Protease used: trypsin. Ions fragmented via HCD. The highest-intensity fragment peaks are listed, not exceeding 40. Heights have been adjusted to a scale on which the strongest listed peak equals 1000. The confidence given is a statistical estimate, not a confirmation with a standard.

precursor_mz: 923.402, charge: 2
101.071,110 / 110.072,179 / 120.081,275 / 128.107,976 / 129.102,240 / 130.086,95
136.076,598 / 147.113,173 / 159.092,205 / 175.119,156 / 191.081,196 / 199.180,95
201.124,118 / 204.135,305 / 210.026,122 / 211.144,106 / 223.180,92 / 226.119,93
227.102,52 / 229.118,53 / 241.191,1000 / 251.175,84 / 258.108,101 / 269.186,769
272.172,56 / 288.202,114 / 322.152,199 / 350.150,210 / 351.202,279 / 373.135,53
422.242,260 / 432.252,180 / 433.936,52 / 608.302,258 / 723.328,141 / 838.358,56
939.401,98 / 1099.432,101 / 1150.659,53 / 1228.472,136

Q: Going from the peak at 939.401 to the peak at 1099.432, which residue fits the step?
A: Delta = 160.031; match: cysteine (C) with carbamidomethylation (residue mass 160.031).

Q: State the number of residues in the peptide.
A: It has 15 residues.

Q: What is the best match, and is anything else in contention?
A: [Acetyl]-LIYWEC[Carbamidomethyl]TDDGEAFGK
Assignment confidence: 99%
Other possibilities: none close

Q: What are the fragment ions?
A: 241.191 (a(2)+), 128.107 (a(1)+), 269.186 (b(2)+), 136.076 (Imm-Y), 204.135 (y(2)+), 351.202 (y(3)+), 120.081 (Imm-F), 422.242 (y(4)+), 608.302 (y(6)+), 129.102 (y(1)-H2O+), 350.150 (internal YW), 159.092 (Imm-W), 322.152 (internal YW-CO), 432.252 (b(3)+), 147.113 (y(1)+), 723.328 (y(7)+), 1228.472 (y(11)+), 258.108 (internal GEA), 1099.432 (y(10)+), 939.401 (y(9)+), 130.086 (y(1)-NH3+), 251.175 (b(2)-H2O+), 838.358 (y(8)+), 373.135 (internal DGEA)

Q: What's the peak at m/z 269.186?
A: The peak at m/z 269.186 is b(2)+: the first 2 residues (LI), charge 1+.

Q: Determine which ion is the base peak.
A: The ion a(2)+ accounts for m/z 241.191: the first 2 residues (LI), charge 1+, minus CO.